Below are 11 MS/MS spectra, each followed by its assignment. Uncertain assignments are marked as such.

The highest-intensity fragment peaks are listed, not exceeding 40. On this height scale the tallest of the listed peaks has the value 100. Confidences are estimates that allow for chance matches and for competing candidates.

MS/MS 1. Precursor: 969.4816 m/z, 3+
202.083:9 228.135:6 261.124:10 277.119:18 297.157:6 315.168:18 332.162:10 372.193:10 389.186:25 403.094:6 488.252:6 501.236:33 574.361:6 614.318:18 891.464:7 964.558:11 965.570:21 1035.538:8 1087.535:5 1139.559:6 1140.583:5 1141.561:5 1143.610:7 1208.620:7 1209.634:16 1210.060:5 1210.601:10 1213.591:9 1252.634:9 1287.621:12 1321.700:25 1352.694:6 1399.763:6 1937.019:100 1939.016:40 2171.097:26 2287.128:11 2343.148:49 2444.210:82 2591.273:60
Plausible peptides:
* NSLFTGDTMGTGQFSFQRPLFVLADR isolated at M+1 | strong, 90%
Backbone bonds with an ion: 7 of 25 | From protein: Sec1 family domain-containing protein 1 (scfd1, A0A8M1PC92)
Peak annotations: 1939.016 (y17), 1035.538 (y18^2), 2171.097 (y19), 2343.148 (y21), 2444.210 (y22), 2591.273 (y23), 1352.694 (y24^2), 202.083 (b2), 315.168 (b3), 1213.591 (y22-H2O^2), 1287.621 (y23-NH3^2), 297.157 (b3-H2O)

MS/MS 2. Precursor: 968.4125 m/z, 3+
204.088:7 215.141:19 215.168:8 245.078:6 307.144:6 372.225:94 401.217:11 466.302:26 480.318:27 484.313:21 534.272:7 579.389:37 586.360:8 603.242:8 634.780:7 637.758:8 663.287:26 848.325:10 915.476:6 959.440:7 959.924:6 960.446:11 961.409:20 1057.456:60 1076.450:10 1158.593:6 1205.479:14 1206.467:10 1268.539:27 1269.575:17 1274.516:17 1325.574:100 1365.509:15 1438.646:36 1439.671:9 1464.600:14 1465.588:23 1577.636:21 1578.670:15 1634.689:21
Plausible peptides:
* GRTC(cam)EEDIDEC(cam)VIGPNPC(cam)EHGGLC(cam)K isolated at M+1 | strong, 90%
Backbone bonds with an ion: 11 of 24 | From protein: Uncharacterized protein si:ch73-281k2.5 (si:ch73-281k2.5, A0ACD6B7H0)
Peak annotations: 307.144 (y2), 534.272 (y5), 1057.456 (y9), 1268.539 (y11), 634.780 (y11^2), 1325.574 (y12), 663.287 (y12^2), 1438.646 (y13), 848.325 (b7), 961.409 (b8), 1076.450 (b9), 1205.479 (b10), 603.242 (b10^2), 1365.509 (b11), 1464.600 (b12), 1577.636 (b13), 1634.689 (b14), 245.078 (int ED)

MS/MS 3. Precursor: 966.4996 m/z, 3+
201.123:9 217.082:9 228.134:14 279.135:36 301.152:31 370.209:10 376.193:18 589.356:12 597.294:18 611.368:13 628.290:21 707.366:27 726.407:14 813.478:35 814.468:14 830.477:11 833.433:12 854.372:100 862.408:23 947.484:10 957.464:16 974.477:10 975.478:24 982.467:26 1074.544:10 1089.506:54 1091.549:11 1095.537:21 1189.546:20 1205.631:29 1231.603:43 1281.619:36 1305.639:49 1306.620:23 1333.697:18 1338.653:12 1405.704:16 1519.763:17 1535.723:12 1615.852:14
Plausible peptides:
* RLDIIDTTDTSVTLAWLKPEHDGGSR isolated at M+1 | strong, 90%
Backbone bonds with an ion: 8 of 25 | From protein: Titin isoform X1 (ttn.1, A0AC58GHJ4)
Peak annotations: 376.193 (y4), 628.290 (y6), 854.372 (y8), 982.467 (y9), 1095.537 (y10), 1281.619 (y11), 833.433 (y15^2), 726.407 (b6), 1231.603 (b11), 1615.852 (b15), 1305.639 (y24-NH3^2), 707.366 (b13-H2O^2), 201.123 (int VT), 217.082 (int DT)

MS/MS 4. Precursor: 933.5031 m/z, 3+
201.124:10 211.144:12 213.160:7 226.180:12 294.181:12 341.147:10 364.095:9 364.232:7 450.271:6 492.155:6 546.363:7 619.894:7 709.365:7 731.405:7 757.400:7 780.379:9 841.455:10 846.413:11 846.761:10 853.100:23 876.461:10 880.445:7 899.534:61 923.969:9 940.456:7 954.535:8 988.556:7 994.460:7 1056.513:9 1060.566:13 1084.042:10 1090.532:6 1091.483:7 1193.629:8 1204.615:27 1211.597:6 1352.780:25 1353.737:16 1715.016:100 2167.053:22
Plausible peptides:
* ILHLSYNLLTQM(ox)PEN(deam)LPISVQSLR isolated at M+2 | weak, 50%
Peak annotations: 899.534 (y8), 450.271 (y8^2), 1353.737 (y12), 364.232 (b3), 841.455 (b7), 954.535 (b8)

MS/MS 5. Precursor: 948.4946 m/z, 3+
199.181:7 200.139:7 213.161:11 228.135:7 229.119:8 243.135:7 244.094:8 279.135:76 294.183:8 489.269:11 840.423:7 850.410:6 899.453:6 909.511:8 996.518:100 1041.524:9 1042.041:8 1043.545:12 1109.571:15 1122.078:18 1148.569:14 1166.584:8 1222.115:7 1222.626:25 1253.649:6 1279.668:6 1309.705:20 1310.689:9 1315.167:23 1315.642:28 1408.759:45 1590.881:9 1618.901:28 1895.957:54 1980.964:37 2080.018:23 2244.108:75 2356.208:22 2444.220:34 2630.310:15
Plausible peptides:
* IEVNNPAQNSVLVQDLLPNQSYIFK | strong, 90%
Backbone bonds with an ion: 5 of 24 | From protein: Integrin beta-4 isoform X1 (itgb4, A0AC58G6C8)
Peak annotations: 294.183 (y2), 996.518 (y8), 243.135 (b2), 1166.584 (b11), 1279.668 (b12), 1148.569 (b11-H2O)

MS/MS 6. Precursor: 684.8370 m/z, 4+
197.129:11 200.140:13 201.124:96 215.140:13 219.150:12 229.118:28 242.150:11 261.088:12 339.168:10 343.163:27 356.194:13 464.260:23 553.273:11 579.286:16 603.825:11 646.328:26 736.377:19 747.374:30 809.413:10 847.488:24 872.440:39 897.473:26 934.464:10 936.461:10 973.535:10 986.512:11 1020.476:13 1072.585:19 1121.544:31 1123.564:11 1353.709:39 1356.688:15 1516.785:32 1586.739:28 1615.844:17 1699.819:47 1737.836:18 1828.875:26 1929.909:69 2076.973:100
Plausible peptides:
* SVLSSSVFTELDDYAHLGHVDAAFR | strong, 90%
Backbone bonds with an ion: 9 of 24 | From protein: Hemopexin (hpxb, A0A8M2BKS1)
Peak annotations: 464.260 (y4), 579.286 (y5), 872.440 (y8), 1356.688 (y12), 1586.739 (y14), 1699.819 (y15), 1828.875 (y16), 1929.909 (y17), 2076.973 (y18), 553.273 (y10-NH3^2)

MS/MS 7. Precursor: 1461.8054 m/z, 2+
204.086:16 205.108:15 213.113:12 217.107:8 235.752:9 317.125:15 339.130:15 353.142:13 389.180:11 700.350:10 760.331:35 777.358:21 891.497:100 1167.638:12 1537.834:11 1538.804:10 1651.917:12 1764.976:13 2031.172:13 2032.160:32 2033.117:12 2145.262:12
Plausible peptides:
* NSFNTNVIGPLLIIQEYLPYLQTAAK isolated at M+2 | weak, 55%
Peak annotations: 891.497 (y8), 1167.638 (y10), 1537.834 (y13), 2031.172 (y18), 777.358 (b7), 760.331 (b7-NH3), 2032.160 (y18+i)

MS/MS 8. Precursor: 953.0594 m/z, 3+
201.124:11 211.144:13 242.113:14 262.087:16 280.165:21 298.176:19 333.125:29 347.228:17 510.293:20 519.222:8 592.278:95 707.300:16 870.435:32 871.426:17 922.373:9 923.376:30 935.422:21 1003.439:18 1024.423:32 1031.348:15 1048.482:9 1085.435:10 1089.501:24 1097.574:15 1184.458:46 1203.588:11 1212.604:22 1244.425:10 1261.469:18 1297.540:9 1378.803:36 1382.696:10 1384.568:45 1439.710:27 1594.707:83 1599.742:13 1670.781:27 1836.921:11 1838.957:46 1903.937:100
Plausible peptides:
* NDEDC(cam)PNWMVPISIC(cam)TSEDPSC(cam)TK isolated at M+2 | strong, 90%
Backbone bonds with an ion: 9 of 23 | From protein: Aminopeptidase (npepps, A0A8M1NSE3)
Peak annotations: 592.278 (y5), 707.300 (y6), 923.376 (y8), 1024.423 (y9), 1184.458 (y10), 1297.540 (y11), 1384.568 (y12), 1594.707 (y14), 1031.348 (b8), 1261.469 (b10), 1244.425 (b10-NH3), 280.165 (int PIS-H2O), 298.176 (int PIS)

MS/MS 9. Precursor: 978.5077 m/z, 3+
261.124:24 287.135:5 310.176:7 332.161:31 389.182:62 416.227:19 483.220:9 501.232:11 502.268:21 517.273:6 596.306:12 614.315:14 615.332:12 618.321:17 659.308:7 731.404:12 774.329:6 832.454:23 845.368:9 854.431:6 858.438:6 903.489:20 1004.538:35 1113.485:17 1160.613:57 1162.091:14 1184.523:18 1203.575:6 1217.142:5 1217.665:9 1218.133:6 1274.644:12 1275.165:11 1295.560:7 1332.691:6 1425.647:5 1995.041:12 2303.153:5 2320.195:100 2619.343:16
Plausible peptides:
* VGSAADIPLDIGELDLSQLTATLTTPSGR with a sodium ion in place of a proton (+21.982 Da); the site is not settled | weak, 40%
Peak annotations: 416.227 (y4), 517.273 (y5), 618.321 (y6), 731.404 (y7), 832.454 (y8), 903.489 (y9), 1004.538 (y10), 1995.041 (y19), 2320.195 (y22), 1160.613 (y22^2), 1217.142 (y23^2), 1274.644 (y24^2), 2619.343 (y25), 501.232 (b6), 614.315 (b7), 2303.153 (y22-NH3), 483.220 (b6-H2O), 596.306 (b7-H2O), 287.135 (int GSAA)

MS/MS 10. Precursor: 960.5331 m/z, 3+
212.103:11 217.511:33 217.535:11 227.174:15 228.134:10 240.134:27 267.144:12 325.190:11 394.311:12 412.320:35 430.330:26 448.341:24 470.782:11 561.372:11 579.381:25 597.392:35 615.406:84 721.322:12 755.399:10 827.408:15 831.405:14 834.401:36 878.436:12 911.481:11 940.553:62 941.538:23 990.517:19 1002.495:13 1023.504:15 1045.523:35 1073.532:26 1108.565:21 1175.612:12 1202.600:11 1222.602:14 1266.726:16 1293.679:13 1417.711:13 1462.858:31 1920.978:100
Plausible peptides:
* TSRDFNLPAALETPVLNVPQLDLQVK isolated at M+1 | strong, 90%
Backbone bonds with an ion: 7 of 25 | From protein: Apolipoprotein Bb, tandem duplicate 1 isoform X1 (apobb.1, A0A8M2B7H0)
Peak annotations: 940.553 (y8), 470.782 (y8^2), 1266.726 (y11), 1462.858 (y13), 721.322 (b6), 834.401 (b7), 1002.495 (b9), 1073.532 (b10), 911.481 (b17-H2O^2), 240.134 (int PAA)

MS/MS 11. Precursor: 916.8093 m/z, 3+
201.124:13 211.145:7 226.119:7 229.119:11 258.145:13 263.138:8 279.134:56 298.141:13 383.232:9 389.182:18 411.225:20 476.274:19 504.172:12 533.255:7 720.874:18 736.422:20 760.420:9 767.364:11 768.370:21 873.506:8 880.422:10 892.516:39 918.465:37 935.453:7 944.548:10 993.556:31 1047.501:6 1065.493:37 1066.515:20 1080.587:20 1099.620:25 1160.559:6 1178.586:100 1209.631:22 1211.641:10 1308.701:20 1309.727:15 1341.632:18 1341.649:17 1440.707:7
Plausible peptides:
* PAEIPWGDAGALYVVESTGVFLSIEK | strong, 90%
Backbone bonds with an ion: 12 of 25
Peak annotations: 476.274 (y4), 736.422 (y6), 892.516 (y8), 993.556 (y9), 1080.587 (y10), 1209.631 (y11), 1308.701 (y12), 298.141 (b3), 411.225 (b4), 1065.493 (b11), 1178.586 (b12), 1341.649 (b13), 1440.707 (b14), 258.145 (y2-H2O), 1047.501 (b11-H2O), 1160.559 (b12-H2O), 201.124 (int LS), 211.145 (int IP), 229.119 (int VE), 263.138 (int YV)

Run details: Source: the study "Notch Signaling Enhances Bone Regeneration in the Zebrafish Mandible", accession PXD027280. Sample organism: Danio rerio. Homogenized mandible tissue protein (200 µg) digested by FASP with LysC and trypsin, C18 desalted; nanoUPLC 180 min reversed-phase gradient on Q Exactive HF, positive ESI, Top15 data-dependent HCD. Proteins were cut into peptides with trypsin. Spectrometer: Q Exactive HF. The software merged each recognised isotope cluster into one peak at charge 1.